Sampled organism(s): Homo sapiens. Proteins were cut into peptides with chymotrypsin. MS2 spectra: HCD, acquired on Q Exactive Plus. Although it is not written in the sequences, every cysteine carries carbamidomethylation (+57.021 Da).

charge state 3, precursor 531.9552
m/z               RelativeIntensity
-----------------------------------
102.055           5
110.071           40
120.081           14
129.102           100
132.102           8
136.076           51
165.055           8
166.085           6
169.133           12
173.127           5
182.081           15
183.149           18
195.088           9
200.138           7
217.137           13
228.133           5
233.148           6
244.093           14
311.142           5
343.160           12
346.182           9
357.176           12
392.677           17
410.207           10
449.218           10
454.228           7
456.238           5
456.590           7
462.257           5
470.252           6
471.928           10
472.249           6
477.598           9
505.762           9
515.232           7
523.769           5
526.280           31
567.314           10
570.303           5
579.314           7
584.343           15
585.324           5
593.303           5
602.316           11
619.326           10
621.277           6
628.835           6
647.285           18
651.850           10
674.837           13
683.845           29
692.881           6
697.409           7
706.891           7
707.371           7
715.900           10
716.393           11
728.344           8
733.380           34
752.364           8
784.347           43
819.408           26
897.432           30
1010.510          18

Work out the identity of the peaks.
{"y1": 182.08, "y5": 647.29, "y6": 784.35, "y6²⁺": 392.68, "y7": 897.43, "y7²⁺": 449.22, "y8": 1010.51, "y8²⁺": 505.76, "y10²⁺": 619.33, "y11²⁺": 683.85, "y12²⁺": 733.38, "b5": 584.34, "b12²⁺": 706.89, "y4-NH3": 515.23, "y11-H2O²⁺": 674.84, "b4-NH3": 454.23, "b5-NH3": 567.31, "precursor-NH3³⁺": 526.28, "internal GH": 195.09, "internal NI-CO": 200.14, "internal NI": 228.13, "internal EN": 244.09, "internal VEN": 343.16, "internal ENI": 357.18, "imm(E)": 102.06, "imm(H)": 110.07, "imm(Y)": 136.08}

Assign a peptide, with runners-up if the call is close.
KVENILLHDRGHY, 99%

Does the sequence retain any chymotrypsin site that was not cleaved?
The chain stayed uncut after L6 and L7, which makes 2.

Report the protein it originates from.
AP2-associated protein kinase 1 (AAK1, Q2M2I8), residues 178 to 190.

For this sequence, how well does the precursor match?
The calculated value is m/z 531.9547, and the resulting error is +0.9 ppm.

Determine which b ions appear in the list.
b5 and b12.